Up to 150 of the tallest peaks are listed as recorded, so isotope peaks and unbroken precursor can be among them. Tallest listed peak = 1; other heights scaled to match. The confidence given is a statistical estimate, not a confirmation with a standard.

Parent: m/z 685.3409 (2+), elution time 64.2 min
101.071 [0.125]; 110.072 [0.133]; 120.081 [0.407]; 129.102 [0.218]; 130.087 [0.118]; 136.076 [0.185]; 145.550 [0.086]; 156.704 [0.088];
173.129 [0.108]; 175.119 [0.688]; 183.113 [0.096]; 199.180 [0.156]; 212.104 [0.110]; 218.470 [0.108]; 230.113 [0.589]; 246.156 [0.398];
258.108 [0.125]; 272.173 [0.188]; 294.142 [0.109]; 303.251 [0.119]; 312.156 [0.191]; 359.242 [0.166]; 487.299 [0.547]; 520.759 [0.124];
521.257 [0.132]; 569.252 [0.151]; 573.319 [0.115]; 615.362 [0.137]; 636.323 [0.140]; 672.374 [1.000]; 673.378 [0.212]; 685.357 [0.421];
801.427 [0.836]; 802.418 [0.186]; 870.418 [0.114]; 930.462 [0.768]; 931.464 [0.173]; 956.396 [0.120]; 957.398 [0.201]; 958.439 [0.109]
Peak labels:
101.071,imm Q
175.119,y1
183.113,a2
212.104,int(TQ-H2O)
230.113,int(TQ)
246.156,y2
258.108,int(QE)
294.142,b3-H2O
312.156,b3
359.242,y3
487.299,y4
520.759,y9-H2O++
521.257,y9-NH3++
569.252,b5
615.362,y5
672.374,y6
673.378,y6 isotope
801.427,y7
930.462,y8
931.464,y8 isotope
Candidate: (-17.03)-QVTQEEGQQLAR 0.99
PTMs: cyclisation to pyroglutamate on the N-terminus | Matched intensity: 67% | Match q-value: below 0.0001 | Source protein: Ras-related protein R-Ras2 (Rras2, P62071) | Organism: Mus musculus | Neutral mass: 1368.667 Da

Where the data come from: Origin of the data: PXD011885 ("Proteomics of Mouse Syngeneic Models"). The biological source of the sample is Mus musculus. Ten commonly used mouse syngeneic tumor models were characterised by proteomics, alongside genomics and transcriptomics, to compare them with human tumors for immuno-oncology model selection. Cells grown in vitro and tumors grown in immunocompetent strain-matched mice were split into membrane-enriched and soluble fractions. These runs are membrane fractions, one per model. Conditions of this sample: strain: LLCsr; tumor type: lung cancer; extract: membrane-enriched fraction. Proteolysis: trypsin. Measured on Q Exactive (HCD).